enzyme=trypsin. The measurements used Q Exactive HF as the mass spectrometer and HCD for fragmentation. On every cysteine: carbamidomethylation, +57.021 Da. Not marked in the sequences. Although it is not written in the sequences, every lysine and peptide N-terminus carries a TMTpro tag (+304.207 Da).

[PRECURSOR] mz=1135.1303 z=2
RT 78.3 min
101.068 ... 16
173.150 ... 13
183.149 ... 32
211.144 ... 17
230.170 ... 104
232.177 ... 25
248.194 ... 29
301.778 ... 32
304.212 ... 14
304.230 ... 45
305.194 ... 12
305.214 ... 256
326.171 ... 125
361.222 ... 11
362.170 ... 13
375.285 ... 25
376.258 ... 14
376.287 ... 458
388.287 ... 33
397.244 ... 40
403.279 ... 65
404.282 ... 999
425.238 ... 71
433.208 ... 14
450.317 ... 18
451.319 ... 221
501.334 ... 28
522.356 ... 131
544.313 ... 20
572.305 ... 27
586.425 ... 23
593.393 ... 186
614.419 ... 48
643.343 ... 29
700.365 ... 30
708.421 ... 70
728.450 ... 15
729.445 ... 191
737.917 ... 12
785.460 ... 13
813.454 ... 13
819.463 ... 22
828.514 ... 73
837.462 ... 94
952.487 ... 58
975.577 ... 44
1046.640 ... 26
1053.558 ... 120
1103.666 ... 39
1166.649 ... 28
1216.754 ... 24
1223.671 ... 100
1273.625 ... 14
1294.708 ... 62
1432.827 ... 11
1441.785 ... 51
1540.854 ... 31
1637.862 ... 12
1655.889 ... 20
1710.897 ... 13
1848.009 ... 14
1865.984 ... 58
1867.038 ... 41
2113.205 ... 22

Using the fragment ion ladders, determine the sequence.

The neutral mass is 2268.246 Da for the 2+ precursor at m/z 1135.1303.

y-ion series, C-terminus onward, starting at 19.018 (water plus a proton):
y1 451.319: +432.301 = K(+304.21)
y2 522.356: +71.037 = A
y3 593.393: +71.037 = A
y4 708.421: +115.028 = D
y5 837.462: +129.041 = E
y6 952.487: +115.025 = D
y? 1865.984: +913.497 = a stretch that the mass alone does not identify
How far from the last y ion to MH+? 403.27 = V with the terminal +304.21

Start at 1.007 (a proton) and follow the b series from the N-terminus:
b1 404.282: +403.275 = V with the terminal +304.21
b2 501.334: +97.052 = P
b3 614.419: +113.085 = L/I
b4 729.445: +115.026 = D
b5 828.514: +99.069 = V
b6 975.577: +147.063 = F

Joining the ladders at b 975.577 and y 952.487: 342.20 = possibly R + W

What the steps support is VPLDVF[gap 342.20]DEDAAK; they leave the rest open. L = Leu or Ile.

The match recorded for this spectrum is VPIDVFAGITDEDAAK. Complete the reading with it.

- AGIT: calculated 342.190, observed 342.20
Its calculated mass is 2268.250 Da, and the precursor gives 2268.246.

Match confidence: secure
Ions assigned:
mz,ion
451.319,y(1)
522.356,y(2)
593.393,y(3)
708.421,y(4)
837.462,y(5)
952.487,y(6)
1865.984,y(15)
404.282,b(1)
501.334,b(2)
614.419,b(3)
729.445,b(4)
828.514,b(5)
975.577,b(6)
376.287,a(1)
586.425,a(3)
183.149,internal-PI-CO
211.144,internal-PI
326.171,internal-PID
362.170,internal-DVF
425.238,internal-PIDV
433.208,internal-DVFA
572.305,internal-PIDVF
643.343,internal-PIDVFA
305.214,cleaved tag